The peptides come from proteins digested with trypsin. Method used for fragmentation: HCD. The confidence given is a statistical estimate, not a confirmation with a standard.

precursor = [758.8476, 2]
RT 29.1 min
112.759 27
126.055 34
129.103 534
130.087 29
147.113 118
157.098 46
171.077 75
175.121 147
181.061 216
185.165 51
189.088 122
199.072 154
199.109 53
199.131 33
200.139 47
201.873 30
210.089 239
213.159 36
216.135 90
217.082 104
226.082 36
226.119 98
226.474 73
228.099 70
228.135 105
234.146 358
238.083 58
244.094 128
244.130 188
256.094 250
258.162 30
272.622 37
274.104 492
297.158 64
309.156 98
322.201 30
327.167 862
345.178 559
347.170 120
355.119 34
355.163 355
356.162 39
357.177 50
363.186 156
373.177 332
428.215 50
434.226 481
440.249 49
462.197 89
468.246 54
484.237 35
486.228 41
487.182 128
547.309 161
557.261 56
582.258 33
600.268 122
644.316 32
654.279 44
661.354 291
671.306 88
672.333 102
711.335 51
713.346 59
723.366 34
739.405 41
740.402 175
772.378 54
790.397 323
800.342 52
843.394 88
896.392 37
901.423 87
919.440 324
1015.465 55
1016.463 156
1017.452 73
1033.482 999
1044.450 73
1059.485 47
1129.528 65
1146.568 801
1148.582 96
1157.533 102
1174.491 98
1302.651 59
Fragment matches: y1 +R at 175.12, y3 +GD at 347.17, y4 +N(deam) at 462.20, y6 +PI at 672.33, y8 +GN at 843.39, y10 +SE at 1059.49, y11 +D at 1174.49, b3 +SGV at 244.13, y5-18 at 557.26, b3-18 at 226.12, a3 at 216.14
First choice: SGVVDSEGNPIN(deam)GDR (70%)
Neutral mass: 1515.681 Da